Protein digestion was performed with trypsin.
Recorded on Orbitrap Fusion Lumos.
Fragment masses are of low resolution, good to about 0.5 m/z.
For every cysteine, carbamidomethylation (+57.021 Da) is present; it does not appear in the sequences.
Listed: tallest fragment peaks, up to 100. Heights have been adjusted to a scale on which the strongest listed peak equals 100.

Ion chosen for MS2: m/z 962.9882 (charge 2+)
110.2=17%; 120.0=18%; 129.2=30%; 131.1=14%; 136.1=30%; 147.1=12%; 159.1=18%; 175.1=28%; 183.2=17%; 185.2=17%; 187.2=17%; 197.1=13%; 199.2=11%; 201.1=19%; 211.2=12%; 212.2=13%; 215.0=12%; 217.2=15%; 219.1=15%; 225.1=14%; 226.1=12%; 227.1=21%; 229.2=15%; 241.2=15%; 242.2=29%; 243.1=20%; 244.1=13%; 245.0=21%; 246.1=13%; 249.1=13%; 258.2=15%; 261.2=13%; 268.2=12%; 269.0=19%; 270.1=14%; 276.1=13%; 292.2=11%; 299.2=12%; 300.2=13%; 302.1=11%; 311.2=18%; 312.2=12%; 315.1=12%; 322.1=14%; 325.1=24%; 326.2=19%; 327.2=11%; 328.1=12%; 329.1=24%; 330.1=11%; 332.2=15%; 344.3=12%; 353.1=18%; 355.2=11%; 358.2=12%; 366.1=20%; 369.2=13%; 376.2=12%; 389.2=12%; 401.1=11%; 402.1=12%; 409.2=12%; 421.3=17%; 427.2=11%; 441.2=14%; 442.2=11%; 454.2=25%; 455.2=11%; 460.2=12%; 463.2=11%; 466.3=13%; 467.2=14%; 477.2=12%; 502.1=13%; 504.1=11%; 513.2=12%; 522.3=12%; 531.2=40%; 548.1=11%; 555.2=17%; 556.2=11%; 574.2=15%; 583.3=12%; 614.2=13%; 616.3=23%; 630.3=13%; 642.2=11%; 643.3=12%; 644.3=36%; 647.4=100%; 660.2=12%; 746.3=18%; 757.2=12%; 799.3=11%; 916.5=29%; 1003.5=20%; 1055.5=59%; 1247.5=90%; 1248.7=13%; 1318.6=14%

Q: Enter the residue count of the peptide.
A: Residue count: 17.

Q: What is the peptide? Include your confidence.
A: LQSMM[+15.9949]APFSGLVPEVFR
How sure: 0.98
Runners-up: none

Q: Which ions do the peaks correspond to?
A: 120.0 (F immonium); 175.1 (y1); 225.1 (b2-NH3); 242.2 (b2); 322.1 (y2); 329.1 (b3); 421.3 (y3); 460.2 (b4); 630.3 (y5-NH3); 647.4 (y5); 660.2 (b6-H2O); 746.3 (y6); 757.2 (b7-H2O); 916.5 (y8); 1003.5 (y9); 1247.5 (y11); 1248.7 (y11 iso1); 1318.6 (y12)

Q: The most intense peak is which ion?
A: m/z 647.4: y5, the last 5 residues (PEVFR), charge 1+.

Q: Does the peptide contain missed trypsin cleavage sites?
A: Missed cleavages: none.

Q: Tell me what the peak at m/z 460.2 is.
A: m/z 460.2 is labelled b4, which refers to the first 4 residues (LQSM), charge 1+.